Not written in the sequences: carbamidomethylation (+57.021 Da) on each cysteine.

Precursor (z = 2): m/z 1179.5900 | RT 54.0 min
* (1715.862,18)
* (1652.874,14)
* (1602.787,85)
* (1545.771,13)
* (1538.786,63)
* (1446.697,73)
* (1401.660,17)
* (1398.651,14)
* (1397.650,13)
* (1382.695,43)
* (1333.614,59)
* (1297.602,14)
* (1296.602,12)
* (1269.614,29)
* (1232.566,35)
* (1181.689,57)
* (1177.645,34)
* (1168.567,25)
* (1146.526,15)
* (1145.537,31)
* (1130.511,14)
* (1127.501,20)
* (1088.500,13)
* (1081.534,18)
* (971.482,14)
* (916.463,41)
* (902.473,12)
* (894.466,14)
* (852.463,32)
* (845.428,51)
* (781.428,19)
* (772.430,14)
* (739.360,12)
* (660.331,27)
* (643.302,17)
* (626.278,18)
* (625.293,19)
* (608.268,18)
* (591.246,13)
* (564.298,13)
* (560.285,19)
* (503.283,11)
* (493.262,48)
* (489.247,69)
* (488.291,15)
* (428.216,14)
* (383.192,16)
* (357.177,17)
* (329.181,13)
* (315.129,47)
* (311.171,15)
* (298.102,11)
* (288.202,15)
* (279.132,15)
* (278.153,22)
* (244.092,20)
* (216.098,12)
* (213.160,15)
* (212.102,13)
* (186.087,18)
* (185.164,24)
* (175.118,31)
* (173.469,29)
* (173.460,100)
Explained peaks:
- 175.118: y1
- 186.087: b2
- 244.092: int(GDA)
- 288.202: y2
- 298.102: b3-NH3
- 311.171: int(INT-H2O)
- 315.129: b3
- 329.181: int(INT)
- 357.177: int(NEI)
- 428.216: b4
- 608.268: y13-NH3++
- 625.293: b6-H2O
- 626.278: b6-NH3
- 643.302: b6
- 739.360: b7-NH3
- 781.428: y8-CH4SO
- 845.428: y8
- 852.463: y9-CH4SO
- 894.466: b9-H2O
- 916.463: y9
- 1081.534: y12-CH4SO
- 1145.537: y12
- 1168.567: y13-CH4SO
- 1232.566: y13
- 1269.614: y14-CH4SO
- 1333.614: y14
- 1382.695: y15-CH4SO
- 1446.697: y15
- 1538.786: y17-CH4SO
- 1545.771: y16
- 1602.787: y17
- 1715.862: y18
Top hit: ANEINTIGVLTSGGDAPGM(+15.99)NAAIR (confident, 98%)
Mods: oxidation on M19
Elemental formula: C97H164N30O36S
Monoisotopic mass: 2357.1645 Da
Cleavages seen: 14 of 23
Neutral mass: 2357.165 Da

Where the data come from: The proteins underwent trypsin digestion. MS2 spectra: HCD, acquired on Orbitrap Fusion.